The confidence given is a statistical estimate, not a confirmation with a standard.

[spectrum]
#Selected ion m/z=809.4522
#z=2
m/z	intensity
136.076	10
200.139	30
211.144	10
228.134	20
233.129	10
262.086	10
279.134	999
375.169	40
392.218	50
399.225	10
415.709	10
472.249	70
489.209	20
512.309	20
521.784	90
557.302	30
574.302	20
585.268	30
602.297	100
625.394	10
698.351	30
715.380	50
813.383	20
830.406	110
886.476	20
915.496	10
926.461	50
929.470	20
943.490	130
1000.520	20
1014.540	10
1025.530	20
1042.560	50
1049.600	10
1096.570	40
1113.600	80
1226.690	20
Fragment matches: {"136.076": "imm(Y)", "200.139": "a2", "211.144": "int(IP)", "228.134": "b2", "262.086": "int(M[+15.9949]N)", "279.134": "y2", "375.169": "b3", "392.218": "y3", "399.225": "int(DIVA)", "489.209": "b4", "574.302": "a5", "585.268": "b5-NH3", "602.297": "b5", "698.351": "b6-NH3", "715.380": "b6", "813.383": "b7-NH3", "830.406": "b7", "915.496": "a8", "926.461": "b8-NH3", "943.490": "b8", "1025.530": "b9-NH3", "1042.560": "b9", "1049.600": "b10-CH4SO", "1096.570": "b10-NH3", "1113.600": "b10", "1226.690": "b11"}
Top candidate: NIM[+15.9949]NLIDIVAIIPY
Chance of being right: 50%
Not ruled out: NIM[+15.9949]NIIDIVAIIPY (prob. 50%)

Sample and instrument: Material from Mus musculus was analysed. Sample conditions: material: brain. The protease used was trypsin. Instrument = Q Exactive.